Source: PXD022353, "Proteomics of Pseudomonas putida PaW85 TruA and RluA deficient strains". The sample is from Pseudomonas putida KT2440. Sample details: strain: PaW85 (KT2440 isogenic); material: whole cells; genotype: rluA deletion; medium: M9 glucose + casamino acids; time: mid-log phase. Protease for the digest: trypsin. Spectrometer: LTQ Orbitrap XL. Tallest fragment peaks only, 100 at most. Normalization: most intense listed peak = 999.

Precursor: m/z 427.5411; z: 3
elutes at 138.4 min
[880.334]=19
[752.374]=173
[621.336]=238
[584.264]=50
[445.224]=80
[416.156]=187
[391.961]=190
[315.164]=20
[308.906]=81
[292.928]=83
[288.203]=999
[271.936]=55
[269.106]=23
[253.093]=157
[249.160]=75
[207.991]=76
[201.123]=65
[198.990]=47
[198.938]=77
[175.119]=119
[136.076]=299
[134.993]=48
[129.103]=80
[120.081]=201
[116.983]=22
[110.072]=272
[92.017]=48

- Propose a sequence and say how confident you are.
  * LYDHMFADIR 0.99

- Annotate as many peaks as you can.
  y1 (175.119), y2 (288.203), y5 (621.336), y6 (752.374), y7++ (445.224), y9++ (584.264), a2 (249.160), internal DH (253.093), internal HM (269.106), internal YDH (416.156), immonium H (110.072), immonium F (120.081), immonium Y (136.076)

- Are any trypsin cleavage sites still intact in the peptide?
  No site was missed.

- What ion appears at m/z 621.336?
  m/z 621.336 = y5; the last 5 residues (FADIR), charge 1+.